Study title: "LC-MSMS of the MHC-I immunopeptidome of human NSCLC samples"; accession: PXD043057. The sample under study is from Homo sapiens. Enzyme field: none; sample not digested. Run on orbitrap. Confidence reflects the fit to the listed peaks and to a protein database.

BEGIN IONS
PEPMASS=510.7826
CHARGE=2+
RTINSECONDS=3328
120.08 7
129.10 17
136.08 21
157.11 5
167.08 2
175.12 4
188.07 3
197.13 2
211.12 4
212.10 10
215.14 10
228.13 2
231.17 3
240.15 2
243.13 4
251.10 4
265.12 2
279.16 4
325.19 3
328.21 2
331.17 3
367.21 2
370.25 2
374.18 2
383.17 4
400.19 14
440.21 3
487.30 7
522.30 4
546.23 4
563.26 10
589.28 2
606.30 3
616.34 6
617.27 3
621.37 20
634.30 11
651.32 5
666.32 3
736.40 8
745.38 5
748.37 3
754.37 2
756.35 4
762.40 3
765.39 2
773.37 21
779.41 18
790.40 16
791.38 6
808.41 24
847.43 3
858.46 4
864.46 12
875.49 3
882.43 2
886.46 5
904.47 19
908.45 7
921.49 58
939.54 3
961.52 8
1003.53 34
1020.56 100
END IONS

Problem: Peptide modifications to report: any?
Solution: No, there is none to report.

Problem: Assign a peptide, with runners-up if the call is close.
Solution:
- RQDYARLV, near certain, 99%

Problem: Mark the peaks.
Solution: 1020.56 (parent) | 773.37 (b6-NH3) | 136.08 (immonium Y) | 621.37 (y5) | 790.40 (b6) | 400.19 (b3) | 864.46 (y7) | 634.30 (b5) | 563.26 (b4) | 736.40 (y6) | 886.46 (b7-NH3) | 383.17 (b3-NH3) | 546.23 (b4-NH3) | 606.30 (a5) | 847.43 (y7-NH3) | 617.27 (b5-NH3) | 762.40 (a6) | 231.17 (y2) | 370.25 (y3-NH3)

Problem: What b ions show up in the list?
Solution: b3, b4, b5 and b6.